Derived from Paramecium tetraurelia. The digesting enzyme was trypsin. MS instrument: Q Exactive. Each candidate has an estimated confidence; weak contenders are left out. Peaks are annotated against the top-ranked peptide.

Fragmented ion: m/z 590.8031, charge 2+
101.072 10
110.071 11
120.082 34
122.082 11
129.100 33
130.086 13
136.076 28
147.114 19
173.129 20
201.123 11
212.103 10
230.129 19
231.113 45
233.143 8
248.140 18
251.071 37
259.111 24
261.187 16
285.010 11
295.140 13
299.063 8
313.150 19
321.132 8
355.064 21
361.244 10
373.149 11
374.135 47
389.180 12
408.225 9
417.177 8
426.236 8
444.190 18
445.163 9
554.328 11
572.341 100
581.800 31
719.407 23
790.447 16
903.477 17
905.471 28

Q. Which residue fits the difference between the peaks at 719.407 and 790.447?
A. A gap of 71.040 fits alanine (A), residue mass 71.037.

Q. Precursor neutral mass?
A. M = (m/z − 1.00728) × 2 = 1179.592 Da.

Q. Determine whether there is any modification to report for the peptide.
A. None to report.

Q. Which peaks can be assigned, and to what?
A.
147.114  y1 +K
361.244  y3 +TI
572.341  y5 +PN
719.407  y6 +F
790.447  y7 +A
905.471  y8 +D
130.086  y1-NH3
554.328  y5-H2O
259.111  b2-NH3
373.149  b3-H2O
374.135  b3-NH3
444.190  b4-H2O
101.072  a1
248.140  a2
581.800  prec-H2O++
212.103  PN internal
295.140  PNT-H2O internal
313.150  PNT internal
426.236  PNTI internal
120.082  immonium F

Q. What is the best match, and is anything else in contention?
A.
1. QFDAFPNTIK, probability 99%

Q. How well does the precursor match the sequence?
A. The calculated m/z comes out at 590.8035, for an error of -0.7 ppm.

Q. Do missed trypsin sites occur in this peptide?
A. Missed cleavages: none.

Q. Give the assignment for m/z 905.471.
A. At m/z 905.471 the ion is y8, which denotes the last 8 residues (DAFPNTIK), charge 1+.

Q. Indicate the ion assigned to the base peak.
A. That peak, m/z 572.341, is y5: the last 5 residues (PNTIK), charge 1+.